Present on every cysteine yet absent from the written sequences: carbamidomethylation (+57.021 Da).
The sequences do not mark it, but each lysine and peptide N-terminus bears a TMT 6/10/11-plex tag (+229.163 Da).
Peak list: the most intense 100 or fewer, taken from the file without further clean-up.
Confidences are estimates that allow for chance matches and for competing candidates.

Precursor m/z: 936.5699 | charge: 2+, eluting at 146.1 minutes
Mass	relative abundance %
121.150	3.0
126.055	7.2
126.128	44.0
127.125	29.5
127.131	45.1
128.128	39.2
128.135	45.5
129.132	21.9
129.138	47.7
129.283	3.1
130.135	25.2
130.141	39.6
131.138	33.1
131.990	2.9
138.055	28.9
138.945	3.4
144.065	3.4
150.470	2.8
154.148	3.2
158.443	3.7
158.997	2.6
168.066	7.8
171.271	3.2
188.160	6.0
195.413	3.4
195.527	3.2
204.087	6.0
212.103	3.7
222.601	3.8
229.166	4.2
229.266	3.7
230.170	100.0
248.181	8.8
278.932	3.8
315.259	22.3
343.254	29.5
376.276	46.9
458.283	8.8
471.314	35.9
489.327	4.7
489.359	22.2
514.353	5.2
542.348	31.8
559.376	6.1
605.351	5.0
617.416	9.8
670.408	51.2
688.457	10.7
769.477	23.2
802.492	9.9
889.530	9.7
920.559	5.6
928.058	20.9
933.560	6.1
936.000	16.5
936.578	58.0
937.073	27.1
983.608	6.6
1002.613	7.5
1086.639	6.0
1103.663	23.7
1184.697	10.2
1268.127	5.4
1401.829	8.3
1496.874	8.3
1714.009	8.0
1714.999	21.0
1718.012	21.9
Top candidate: LQAQVTLSNAQLK
Certainty: confident
Next best: n/a
Mods: only the fixed ones
Chemical formula: C77[13C]8H148N20[15N]2O24
Mass error: +0.3 ppm
Share of listed intensity explained: 73%
Backbone bonds with an ion: 12 of 12
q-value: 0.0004
Organism: Homo sapiens
Precursor neutral mass: 1871.125 Da
Order not shown by the fragments: none
Peak annotations: cleaved tag 230.170, b4 670.408, reporter 129.138, y1 376.276, reporter 128.135, reporter 127.131, reporter 126.128, reporter 130.141, reporter 128.128, b2 471.314, reporter 131.138, b3 542.348, reporter 127.125, b1 343.254, reporter 130.135, y8 1103.663, b5 769.477, a1 315.259, y2 489.359, reporter 129.132, prec-NH3^2 928.058, y4 688.457, y5 802.492, y3 617.416, y6 889.530, y11 1401.829, b12 1496.874, y7 1002.613, b7 983.608, y8-NH3 1086.639, a3 514.353

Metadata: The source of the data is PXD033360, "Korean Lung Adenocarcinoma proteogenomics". The sample was prepared from Homo sapiens. Protease used: trypsin. MS2 spectra: HCD, acquired on Q Exactive.